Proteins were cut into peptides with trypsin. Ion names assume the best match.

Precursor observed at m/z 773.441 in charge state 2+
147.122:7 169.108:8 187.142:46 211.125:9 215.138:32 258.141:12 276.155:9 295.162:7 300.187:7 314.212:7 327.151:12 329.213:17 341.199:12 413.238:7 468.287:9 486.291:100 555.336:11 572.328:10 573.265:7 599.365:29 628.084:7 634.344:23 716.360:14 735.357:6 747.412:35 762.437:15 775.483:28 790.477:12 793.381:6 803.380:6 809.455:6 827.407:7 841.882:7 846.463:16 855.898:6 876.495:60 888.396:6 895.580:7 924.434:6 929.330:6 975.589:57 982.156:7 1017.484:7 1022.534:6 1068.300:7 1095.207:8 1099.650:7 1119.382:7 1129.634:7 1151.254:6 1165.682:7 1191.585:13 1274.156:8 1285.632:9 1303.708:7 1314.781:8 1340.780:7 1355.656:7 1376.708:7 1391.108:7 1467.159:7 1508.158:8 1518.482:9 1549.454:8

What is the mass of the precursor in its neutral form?
Computed: 1544.867 Da. Method: (m/z − 1.00728) × 2.

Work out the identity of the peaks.
mz,ion
187.14,a2
215.14,b2
258.14,y2-H2O
276.16,y2
468.29,y4-H2O
486.29,y4
762.44,y6

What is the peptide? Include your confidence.
TIVSGLVNYIPIEK 99%

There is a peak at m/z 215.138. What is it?
m/z 215.138 corresponds to b2, i.e. the first 2 residues (TI), charge 1+.

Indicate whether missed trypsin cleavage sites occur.
Missed sites: 0.